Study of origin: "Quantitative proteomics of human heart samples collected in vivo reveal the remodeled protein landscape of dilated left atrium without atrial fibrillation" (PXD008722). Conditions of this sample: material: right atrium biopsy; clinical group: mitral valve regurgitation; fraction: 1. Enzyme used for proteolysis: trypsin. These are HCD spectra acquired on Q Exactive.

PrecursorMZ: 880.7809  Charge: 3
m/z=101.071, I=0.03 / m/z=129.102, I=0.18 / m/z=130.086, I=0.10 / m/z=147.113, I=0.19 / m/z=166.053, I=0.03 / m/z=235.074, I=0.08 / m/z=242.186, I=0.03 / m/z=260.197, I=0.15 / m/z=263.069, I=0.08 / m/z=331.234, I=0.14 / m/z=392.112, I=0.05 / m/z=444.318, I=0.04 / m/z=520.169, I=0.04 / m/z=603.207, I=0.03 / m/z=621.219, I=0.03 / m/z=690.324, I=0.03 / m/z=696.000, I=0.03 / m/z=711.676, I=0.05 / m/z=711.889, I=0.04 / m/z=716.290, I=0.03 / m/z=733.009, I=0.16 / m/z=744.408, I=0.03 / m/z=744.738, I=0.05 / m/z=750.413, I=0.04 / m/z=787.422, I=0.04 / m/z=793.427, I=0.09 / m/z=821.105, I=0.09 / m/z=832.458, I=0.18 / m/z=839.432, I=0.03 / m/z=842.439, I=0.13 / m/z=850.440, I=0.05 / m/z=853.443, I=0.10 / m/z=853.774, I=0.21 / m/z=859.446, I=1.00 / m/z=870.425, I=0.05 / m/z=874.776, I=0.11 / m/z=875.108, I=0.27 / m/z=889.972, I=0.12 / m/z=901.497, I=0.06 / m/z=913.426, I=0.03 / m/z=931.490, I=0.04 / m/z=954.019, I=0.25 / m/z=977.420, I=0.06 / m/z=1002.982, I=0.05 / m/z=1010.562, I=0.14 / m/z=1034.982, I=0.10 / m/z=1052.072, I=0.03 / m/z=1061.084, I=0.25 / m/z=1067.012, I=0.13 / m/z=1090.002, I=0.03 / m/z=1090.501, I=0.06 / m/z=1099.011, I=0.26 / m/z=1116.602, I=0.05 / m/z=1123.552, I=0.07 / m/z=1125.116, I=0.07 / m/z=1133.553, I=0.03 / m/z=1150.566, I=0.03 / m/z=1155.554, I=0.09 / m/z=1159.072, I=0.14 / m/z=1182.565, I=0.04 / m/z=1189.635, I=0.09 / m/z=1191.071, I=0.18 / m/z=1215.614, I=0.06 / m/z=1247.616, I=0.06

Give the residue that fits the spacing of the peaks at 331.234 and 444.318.
The gap is 113.084, which matches leucine or isoleucine (L/I), residue mass 113.084.

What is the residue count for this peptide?
The peptide is 22 residues long.

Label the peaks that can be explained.
147.113: y1+
260.197: y2+
331.234: y3+
444.318: y4+
901.497: y8+
711.889: y12++
832.458: y14++
889.972: y15++
954.019: y16++
1010.562: y17++
1061.084: y18++
1125.116: y19++
750.413: y19+++
1189.635: y20++
793.427: y20+++
842.439: y21+++
263.069: b2+
392.112: b3+
520.169: b4+
621.219: b5+
977.420: b8+
1090.501: b9+
870.425: b14++
1034.982: b17++
1099.011: b18++
1155.554: b19++
1191.071: b20++
1247.616: b21++
129.102: y1-H2O+
130.086: y1-NH3+
242.186: y2-H2O+
1052.072: y18-H2O++
1116.602: y19-NH3++
603.207: b5-H2O+
716.290: b6-H2O+
913.426: b8-CH4SO+
1090.002: b18-H2O++
1182.565: b20-NH3++
235.074: a2+
859.446: p-CH4SO+++
874.776: p-H2O+++
875.108: p-NH3+++
101.071: imm Q

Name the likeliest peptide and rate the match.
N(+0.98)M(+15.99)EQTIKDLQHRLDEAEQIALK (very high)